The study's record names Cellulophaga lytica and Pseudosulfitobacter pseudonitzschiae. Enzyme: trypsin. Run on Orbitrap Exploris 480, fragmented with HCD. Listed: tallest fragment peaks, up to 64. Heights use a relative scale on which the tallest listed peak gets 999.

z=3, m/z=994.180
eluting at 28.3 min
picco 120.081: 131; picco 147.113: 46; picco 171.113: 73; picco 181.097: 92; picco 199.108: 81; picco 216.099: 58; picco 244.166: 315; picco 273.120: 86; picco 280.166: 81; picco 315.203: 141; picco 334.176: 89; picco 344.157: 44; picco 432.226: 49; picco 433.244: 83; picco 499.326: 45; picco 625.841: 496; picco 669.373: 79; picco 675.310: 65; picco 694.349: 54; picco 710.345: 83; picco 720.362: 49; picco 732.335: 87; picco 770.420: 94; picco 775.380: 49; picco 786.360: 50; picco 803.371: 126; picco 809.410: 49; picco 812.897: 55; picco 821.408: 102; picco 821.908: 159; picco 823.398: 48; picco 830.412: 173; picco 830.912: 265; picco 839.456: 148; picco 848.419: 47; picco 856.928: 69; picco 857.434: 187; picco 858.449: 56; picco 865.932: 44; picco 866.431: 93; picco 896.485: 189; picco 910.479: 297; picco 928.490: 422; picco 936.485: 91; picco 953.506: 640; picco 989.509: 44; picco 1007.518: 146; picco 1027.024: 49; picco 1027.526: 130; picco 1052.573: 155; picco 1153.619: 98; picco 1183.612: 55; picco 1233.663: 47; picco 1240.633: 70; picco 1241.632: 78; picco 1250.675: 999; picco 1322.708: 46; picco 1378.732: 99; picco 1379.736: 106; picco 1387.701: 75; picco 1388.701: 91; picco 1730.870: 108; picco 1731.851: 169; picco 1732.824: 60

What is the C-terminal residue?
It is lysine (K).

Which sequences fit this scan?
1. GYIVVHTSAPGTGFSQGAPTVGGPNEALAPK [confident, 99%]

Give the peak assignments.
147.113 is y1 | 244.166 is y2 | 315.203 is y3 | 499.326 is y5 | 839.456 is y8 | 896.485 is y9 | 953.506 is y10 | 1052.573 is y11 | 1153.619 is y12 | 1250.675 is y13 | 625.841 is y13^2+ | 1378.732 is y15 | 1027.024 is y22^2+ | 334.176 is b3 | 433.244 is b4 | 669.373 is b6 | 770.420 is b7 | 928.490 is b9 | 1183.612 is b12 | 1240.633 is b13 | 1387.701 is b14 | 694.349 is b14^2+ | 830.412 is b17^2+ | 865.932 is b18^2+ | 936.485 is y10-NH3 | 910.479 is b9-H2O | 821.408 is b17-H2O^2+ | 856.928 is b18-H2O^2+ | 171.113 is int(PT-CO) | 181.097 is int(PT-H2O) | 199.108 is int(PT) | 216.099 is int(SQ) | 273.120 is int(SQG) | 344.157 is int(SQGA) | 120.081 is imm. F | 821.908 is b17-H2O^2+ isotope | 830.912 is b17^2+ isotope | 1241.632 is b13 isotope | 1379.736 is y15 isotope | 1388.701 is b14 isotope

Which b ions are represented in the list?
b3, b4, b6, b7, b9, b12, b13, b14, b17 and b18.

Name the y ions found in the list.
y1, y2, y3, y5, y8, y9, y10, y11, y12, y13, y15 and y22.

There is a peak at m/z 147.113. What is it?
Peak at m/z 147.113, assigned y1: the last residue (K), charge 1+.